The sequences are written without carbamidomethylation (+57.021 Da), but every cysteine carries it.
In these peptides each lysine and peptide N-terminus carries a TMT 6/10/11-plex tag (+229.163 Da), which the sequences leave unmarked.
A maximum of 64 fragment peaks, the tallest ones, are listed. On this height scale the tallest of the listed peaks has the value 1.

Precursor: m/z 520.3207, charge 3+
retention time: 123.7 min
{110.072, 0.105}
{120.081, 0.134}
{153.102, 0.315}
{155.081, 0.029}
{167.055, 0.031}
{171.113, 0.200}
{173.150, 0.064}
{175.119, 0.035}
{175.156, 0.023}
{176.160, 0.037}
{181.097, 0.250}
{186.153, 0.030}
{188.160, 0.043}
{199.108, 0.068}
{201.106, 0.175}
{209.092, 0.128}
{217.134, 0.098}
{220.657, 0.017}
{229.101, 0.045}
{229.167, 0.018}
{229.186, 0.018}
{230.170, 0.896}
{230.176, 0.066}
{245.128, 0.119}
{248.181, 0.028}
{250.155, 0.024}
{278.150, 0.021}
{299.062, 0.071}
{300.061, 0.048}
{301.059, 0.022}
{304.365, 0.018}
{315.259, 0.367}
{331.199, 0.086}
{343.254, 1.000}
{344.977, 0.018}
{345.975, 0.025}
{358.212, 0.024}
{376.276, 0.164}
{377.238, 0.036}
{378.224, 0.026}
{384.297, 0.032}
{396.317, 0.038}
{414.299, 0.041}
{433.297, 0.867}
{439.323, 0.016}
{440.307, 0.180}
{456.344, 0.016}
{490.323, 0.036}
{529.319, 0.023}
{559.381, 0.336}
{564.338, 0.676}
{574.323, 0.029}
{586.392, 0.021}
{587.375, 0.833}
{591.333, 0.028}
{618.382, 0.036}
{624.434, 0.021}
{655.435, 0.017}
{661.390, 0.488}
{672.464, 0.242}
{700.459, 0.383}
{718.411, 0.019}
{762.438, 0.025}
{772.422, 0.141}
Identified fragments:
120.081 imm F
171.113 internal-PT-28
181.097 internal-PT-18
199.108 internal-PT
201.106 internal-PM-28
217.134 internal-PF-28
229.101 internal-PM
230.170 whole tag
245.128 internal-PF
315.259 a1
331.199 y4^2+
343.254 b1
358.212 internal-PFL
376.276 y1
433.297 y2
440.307 b2
559.381 a3
564.338 y3
587.375 b3
661.390 y4
672.464 a4
700.459 b4
762.438 y5
Ranked matches:
* LPFLPTPMGK [0.99]
Molecular formula: C69[13C]8H125N13[15N]2O16S | Calculated monoisotopic mass: 1557.9359 Da | Precursor mass error: +2.8 ppm | Matched intensity: 81% | Backbone bonds with an ion: 9 of 9 | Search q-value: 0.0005 | From protein: 2-hydroxyacyl-CoA lyase 1 (HACL1, Q9UJ83) | Location: 242-251 | Organism: Homo sapiens | Measured neutral mass: 1557.940 Da | Order not shown by the fragments: none

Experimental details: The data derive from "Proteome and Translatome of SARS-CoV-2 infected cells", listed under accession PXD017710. The sample was obtained from Homo sapiens. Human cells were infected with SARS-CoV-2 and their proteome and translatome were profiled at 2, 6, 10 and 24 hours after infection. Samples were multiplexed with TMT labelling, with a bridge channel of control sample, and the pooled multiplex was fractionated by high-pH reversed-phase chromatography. Enzymatic digestion was performed using trypsin. Note that the data were acquired on Q Exactive HF with HCD fragmentation.